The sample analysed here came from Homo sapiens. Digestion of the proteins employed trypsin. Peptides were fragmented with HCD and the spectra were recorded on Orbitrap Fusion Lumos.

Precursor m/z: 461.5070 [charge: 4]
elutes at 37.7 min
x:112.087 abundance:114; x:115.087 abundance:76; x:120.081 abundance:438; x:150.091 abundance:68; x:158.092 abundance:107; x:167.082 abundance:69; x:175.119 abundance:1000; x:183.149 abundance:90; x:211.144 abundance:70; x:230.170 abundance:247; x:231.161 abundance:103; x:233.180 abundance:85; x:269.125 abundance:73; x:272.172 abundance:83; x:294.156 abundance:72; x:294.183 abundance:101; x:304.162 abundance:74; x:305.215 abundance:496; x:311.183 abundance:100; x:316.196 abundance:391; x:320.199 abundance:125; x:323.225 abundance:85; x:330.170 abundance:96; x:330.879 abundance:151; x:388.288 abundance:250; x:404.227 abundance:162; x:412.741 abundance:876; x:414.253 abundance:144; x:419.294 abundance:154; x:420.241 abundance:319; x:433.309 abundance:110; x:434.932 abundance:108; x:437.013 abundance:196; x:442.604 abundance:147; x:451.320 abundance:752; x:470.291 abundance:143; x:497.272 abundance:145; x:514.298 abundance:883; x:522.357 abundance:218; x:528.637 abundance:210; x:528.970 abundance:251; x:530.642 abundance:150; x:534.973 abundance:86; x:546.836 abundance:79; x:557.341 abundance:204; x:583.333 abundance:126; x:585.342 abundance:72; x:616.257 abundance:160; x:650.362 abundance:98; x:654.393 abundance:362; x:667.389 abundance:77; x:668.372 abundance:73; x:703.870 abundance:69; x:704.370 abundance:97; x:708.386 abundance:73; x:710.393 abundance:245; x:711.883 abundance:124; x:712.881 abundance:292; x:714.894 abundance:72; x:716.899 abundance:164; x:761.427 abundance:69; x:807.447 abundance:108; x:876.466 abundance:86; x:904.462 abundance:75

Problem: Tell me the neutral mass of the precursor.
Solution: Applying (m/z − 1.00728) × 4 yields 1841.999 Da.

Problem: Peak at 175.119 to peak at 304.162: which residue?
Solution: The step is 129.043; glutamate (E) has residue mass 129.043 and matches it.

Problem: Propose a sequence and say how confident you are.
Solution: [+304.2071]-DK[+304.2071]S[+79.9663]PGRPLER (very high, 99%)

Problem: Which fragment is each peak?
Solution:
imm(R-NH3): 112.087
y1-NH3: 158.092
y1: 175.119
y2: 304.162
intact tag: 305.215
internal-PGR: 311.183
y7-NH3^2: 404.227
y7^2: 412.741
b1: 420.241
parent-H3PO4^4: 437.013
y4-NH3: 497.272
y4: 514.298
internal-PGRPLE: 650.362
y6-NH3: 710.393
b8-H2O^2: 761.427
y7-NH3: 807.447